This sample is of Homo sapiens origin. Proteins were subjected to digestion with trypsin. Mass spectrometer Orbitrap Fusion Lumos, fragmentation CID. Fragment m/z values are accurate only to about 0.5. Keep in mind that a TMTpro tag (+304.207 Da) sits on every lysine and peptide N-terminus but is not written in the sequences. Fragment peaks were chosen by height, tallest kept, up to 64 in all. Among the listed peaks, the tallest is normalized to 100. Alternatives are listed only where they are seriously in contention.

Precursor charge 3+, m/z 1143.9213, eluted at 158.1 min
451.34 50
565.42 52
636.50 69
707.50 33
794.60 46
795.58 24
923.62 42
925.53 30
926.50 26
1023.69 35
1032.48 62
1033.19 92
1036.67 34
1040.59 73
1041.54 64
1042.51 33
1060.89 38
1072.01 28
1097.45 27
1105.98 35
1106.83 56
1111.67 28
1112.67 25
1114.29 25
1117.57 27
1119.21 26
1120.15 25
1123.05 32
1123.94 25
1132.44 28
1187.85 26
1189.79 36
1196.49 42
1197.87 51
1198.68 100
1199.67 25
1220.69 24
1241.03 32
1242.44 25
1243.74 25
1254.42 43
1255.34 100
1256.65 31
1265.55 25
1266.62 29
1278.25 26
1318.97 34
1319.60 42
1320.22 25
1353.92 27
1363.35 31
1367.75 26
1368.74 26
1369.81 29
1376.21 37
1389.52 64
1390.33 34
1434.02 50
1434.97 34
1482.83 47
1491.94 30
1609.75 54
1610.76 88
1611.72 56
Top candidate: NLMDFDPQTDQPDQLFALLESAANK
Probability correct: 99%
Close rivals: -
Elemental formula: C139[13C]14H239N33[15N]4O49S
Monoisotopic mass: 3428.7419 Da
Share of listed intensity explained: 32%
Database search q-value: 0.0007
From protein: Midasin (MDN1, Q9NU22)
Protein positions: 2609-2633
Fragment ions:
mz,ion
451.34,y1
565.42,y2
636.50,y3
707.50,y4
794.60,y5
795.58,y5 isotope
923.62,y6
925.53,b5
1032.48,y16²⁺ or b15²⁺
1036.67,y7
1040.59,b6
1105.98,b16²⁺
1197.87,b18²⁺
1220.69,y9
1254.42,b19²⁺
1265.55,b8
1318.97,b20²⁺
1367.75,y10
1368.74,y10 isotope
1609.75,b11